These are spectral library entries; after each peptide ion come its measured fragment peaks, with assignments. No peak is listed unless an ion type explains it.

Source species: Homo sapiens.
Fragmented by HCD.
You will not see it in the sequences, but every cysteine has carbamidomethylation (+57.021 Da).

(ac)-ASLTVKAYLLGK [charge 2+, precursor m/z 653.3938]
129.1025/100 y1-18
130.0865/18 y1-17
136.0759/33 imm. Y
147.1130/18 y1
186.1239/16 y2-18
201.0873/21 b2
204.1345/49 y2
296.1613/16 b3-18
317.2186/23 y3
348.1925/15 internal AYL
397.2087/35 b4-18
415.2190/15 b4
476.2870/16 internal KAYL
496.2783/14 b5-18
792.4997/18 y7
Certainty: 99%

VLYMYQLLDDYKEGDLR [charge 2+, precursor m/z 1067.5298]
136.0755/25 imm. Y
175.1190/16 y1
213.1599/43 b2
267.1167/10 internal YM-28
288.2011/100 y2
292.1276/16 internal YQ
295.1105/16 internal YM
376.2221/60 b3
814.4164/19 y13(2+)
880.4487/22 y7
961.4658/27 y15(2+)
995.4788/20 y8
1110.5084/49 y9
1223.5992/64 y10
1336.6824/23 y11
Certainty: 99%

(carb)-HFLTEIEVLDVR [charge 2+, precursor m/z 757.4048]
120.0808/6 imm. F
153.0773/31 a1
175.1192/18 y1
181.0723/42 b1
215.1395/5 internal LT
274.1876/100 y2
328.1405/35 b2
389.2143/5 y3
441.2240/5 b3
502.2982/4 y4
730.4103/13 y6
843.4930/17 y7
972.5356/19 y8
1073.5848/43 y9
1186.6687/33 y10
1333.7363/26 y11
Certainty: 99%

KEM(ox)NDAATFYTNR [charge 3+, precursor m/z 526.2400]
120.0813/60 imm. F
136.0760/26 imm. Y
317.6292/13 b5(2+)
390.2104/57 y3
520.2383/75 precursor-18(3+)
553.2750/100 y4
634.2542/16 b5
700.3452/41 y5
705.2886/21 b6
776.3290/28 b7
801.3918/24 y6
859.3665/18 b8-18
877.3769/20 b8
Certainty: 99%

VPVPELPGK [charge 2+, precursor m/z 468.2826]
129.1025/8 y1-18
130.0866/3 y1-17
147.1128/5 y1
169.1335/69 a2
186.1239/2 y2-18
197.1284/61 b2
199.1077/1 internal PE-28
204.1339/5 y2
227.1027/9 internal PE
268.2026/1 a3
283.1768/9 y3-18
296.1964/7 b3
301.1870/63 y3
320.6871/26 y6(2+)
340.1871/14 internal PEL
414.2714/18 y4
418.7452/5 y8(2+)
439.2552/3 internal VPEL
536.3064/3 internal PVPEL
543.3081/2 y5
622.3582/4 y6-18
640.3664/100 y6
721.4293/1 y7-18
739.4351/13 y7
836.4861/6 y8
Certainty: 99%